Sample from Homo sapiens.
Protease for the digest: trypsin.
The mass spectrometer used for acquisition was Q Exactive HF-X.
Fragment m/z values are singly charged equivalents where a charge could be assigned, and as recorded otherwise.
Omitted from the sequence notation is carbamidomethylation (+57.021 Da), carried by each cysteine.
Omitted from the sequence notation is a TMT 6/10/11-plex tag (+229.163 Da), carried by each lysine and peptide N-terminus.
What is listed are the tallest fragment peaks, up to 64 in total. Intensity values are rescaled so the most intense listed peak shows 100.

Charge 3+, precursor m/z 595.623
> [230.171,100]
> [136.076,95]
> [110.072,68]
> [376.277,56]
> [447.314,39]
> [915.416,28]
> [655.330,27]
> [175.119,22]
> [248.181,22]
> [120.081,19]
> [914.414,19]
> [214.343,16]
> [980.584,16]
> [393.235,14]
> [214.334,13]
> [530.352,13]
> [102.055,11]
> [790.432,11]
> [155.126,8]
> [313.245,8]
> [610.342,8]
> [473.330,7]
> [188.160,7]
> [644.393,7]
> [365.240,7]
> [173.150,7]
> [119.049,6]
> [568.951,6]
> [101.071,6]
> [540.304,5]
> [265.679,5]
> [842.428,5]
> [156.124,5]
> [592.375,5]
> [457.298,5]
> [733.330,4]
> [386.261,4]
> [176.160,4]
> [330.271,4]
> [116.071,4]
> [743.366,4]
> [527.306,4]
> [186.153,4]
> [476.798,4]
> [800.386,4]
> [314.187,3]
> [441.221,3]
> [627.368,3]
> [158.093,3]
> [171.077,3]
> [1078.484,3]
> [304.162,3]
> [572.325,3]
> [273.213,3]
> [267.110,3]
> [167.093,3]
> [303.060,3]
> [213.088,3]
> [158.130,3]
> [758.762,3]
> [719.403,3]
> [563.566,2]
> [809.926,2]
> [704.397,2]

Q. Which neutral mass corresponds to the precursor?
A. The m/z less the proton mass (1.00728), all multiplied by 3, is 1783.847 Da.

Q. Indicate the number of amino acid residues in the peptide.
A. Peptide length = 11 residues.

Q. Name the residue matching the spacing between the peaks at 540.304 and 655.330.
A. Gap 115.026: aspartate (D), residue mass 115.027.

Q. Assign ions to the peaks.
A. 120.081 = imm(F), 136.076 = imm(Y), 230.171 = whole tag, 365.240 = a1, 376.277 = y1, 393.235 = b1, 447.314 = y2, 530.352 = y3-CH4SO, 540.304 = b2, 644.393 = y4-CH4SO, 655.330 = b3, 914.414 = b6

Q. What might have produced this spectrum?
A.
1. YFDSGDYNM(ox)AK (confidence 99%)

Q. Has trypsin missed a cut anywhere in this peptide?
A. None were missed.

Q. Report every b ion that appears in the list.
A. b1, b2, b3 and b6.

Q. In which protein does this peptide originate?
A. Alpha-endosulfine (ENSA, O43768), residues 64 to 74; the same sequence is also encoded elsewhere (other genes: 1).